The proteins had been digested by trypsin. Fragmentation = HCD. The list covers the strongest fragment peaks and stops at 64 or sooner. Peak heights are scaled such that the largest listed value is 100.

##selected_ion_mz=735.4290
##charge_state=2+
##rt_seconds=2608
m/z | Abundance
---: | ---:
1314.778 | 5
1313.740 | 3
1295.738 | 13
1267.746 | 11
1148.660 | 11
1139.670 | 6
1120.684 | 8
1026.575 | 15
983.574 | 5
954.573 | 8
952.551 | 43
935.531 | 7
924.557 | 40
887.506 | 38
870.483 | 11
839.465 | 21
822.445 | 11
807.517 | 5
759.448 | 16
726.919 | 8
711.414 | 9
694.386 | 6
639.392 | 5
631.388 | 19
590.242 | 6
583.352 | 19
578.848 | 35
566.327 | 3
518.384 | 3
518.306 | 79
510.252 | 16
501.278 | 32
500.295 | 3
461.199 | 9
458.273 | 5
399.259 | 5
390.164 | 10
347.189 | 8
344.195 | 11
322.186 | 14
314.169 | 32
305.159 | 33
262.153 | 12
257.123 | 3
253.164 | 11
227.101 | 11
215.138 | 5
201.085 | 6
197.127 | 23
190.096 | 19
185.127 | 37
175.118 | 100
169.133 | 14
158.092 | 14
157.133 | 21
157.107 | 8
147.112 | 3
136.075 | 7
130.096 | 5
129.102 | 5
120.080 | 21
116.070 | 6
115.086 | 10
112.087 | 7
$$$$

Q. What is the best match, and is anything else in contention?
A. LAEIRQQIPVFR
Conf.: 99%

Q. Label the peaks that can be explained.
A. 112.087 imm(R-NH3), 120.080 imm(F), 157.107 y1-H2O, 157.133 a2, 158.092 y1-NH3, 169.133 internal-PV-CO, 175.118 y1, 185.127 b2, 197.127 internal-PV, 201.085 internal-AE, 257.123 internal-QQ, 305.159 y2-NH3, 314.169 b3, 322.186 y2, 344.195 internal-PVF, 500.295 y4-H2O, 501.278 y4-NH3, 518.306 y4, 566.327 b5-NH3, 578.848 y9++, 583.352 b5, 631.388 y5, 694.386 b6-NH3, 711.414 b6, 726.919 prec-NH3++, 759.448 y6, 822.445 b7-NH3, 839.465 b7, 870.483 y7-NH3, 887.506 y7, 924.557 a8, 935.531 b8-NH3, 952.551 b8, 1026.575 y8-NH3, 1139.670 y9-NH3, 1267.746 a11, 1295.738 b11

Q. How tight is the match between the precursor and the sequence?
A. The calculated m/z comes out at 735.4330, for an error of -5.4 ppm.

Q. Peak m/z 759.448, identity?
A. That's y6 at m/z 759.448, in other words the last 6 residues (QIPVFR), charge 1+.

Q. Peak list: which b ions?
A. b2, b3, b5, b6, b7, b8 and b11.